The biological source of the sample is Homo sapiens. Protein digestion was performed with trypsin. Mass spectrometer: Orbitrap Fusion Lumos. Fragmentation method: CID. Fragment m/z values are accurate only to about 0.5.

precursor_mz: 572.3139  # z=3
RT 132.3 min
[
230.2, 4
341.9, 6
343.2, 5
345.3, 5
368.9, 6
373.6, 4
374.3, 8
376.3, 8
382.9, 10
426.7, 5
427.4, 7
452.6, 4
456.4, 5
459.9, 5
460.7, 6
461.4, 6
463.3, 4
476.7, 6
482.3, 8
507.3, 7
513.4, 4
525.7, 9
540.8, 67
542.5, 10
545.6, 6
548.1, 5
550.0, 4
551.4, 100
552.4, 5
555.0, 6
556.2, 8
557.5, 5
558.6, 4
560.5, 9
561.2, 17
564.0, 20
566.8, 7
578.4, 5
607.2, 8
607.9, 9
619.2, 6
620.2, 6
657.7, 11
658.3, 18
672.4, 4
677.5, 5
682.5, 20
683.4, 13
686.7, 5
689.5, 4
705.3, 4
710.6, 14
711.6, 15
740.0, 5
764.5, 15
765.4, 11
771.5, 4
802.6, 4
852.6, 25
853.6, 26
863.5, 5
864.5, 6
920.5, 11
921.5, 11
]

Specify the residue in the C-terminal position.
Arginine, written R.

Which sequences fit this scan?
1. [TMT6plex]-M[Oxidation]SNWVGILSHGLR: 0.99

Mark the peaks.
341.9 is y6++ | 345.3 is y3 | 382.9 is b4++ | 482.3 is y4 | 551.4 is y5-H2O | 560.5 is y10-H2O++ | 578.4 is b3 | 682.5 is y6 | 764.5 is b4 | 852.6 is y8 | 863.5 is b5 | 920.5 is b6